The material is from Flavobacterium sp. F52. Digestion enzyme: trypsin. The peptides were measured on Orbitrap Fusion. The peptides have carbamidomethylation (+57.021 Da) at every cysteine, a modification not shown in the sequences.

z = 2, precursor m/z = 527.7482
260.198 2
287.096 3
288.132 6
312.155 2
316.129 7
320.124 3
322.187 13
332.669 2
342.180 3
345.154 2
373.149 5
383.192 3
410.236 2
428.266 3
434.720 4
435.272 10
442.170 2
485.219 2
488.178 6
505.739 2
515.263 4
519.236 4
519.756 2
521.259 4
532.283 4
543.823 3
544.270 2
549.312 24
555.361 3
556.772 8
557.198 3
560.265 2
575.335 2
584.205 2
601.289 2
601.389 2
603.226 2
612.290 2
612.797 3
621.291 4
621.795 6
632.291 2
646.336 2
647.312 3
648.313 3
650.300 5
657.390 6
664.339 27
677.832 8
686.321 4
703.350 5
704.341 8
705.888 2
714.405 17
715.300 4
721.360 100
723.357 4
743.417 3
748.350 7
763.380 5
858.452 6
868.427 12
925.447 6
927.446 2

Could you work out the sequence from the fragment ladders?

Charge 2+ and m/z 527.7482 put the neutral mass of the precursor at 1053.482 Da.

From a start of water plus a proton (19.018), the y ions read from the C-terminal end:
y2 322.187: +303.169 = maybe F + R; order not shown
y3 435.272: +113.085 = L/I
y4 549.312: +114.040 = N
y5 664.339: +115.027 = D
y6 721.360: +57.021 = G
y7 868.427: +147.067 = F
y8 925.447: +57.020 = G
The last y ion falls 129.04 short of MH+, which corresponds to E

Putting the steps together: EGFGDNL[303.169 Da]. This is not a full sequence. L = Leu or Ile.

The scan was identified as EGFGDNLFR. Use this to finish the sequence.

The gap of 303.169 is FR, calculated 303.170.
The peptide's calculated mass is 1053.488 Da.

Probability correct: 99%
Matched peaks: y(2) (322.187), y(3) (435.272), y(4) (549.312), y(5) (664.339), y(5)++ (332.669), y(6) (721.360), y(7) (868.427), y(7)++ (434.720), y(8) (925.447), y(4)-NH3 (532.283), y(5)-H2O (646.336), y(5)-NH3 (647.312), y(6)-H2O (703.350), y(6)-NH3 (704.341), b(3)-H2O (316.129), b(4)-H2O (373.149), b(5)-H2O (488.178), b(7)-H2O (715.300), precursor-NH3++ (519.236), internal GDN (287.096), internal FGD (320.124)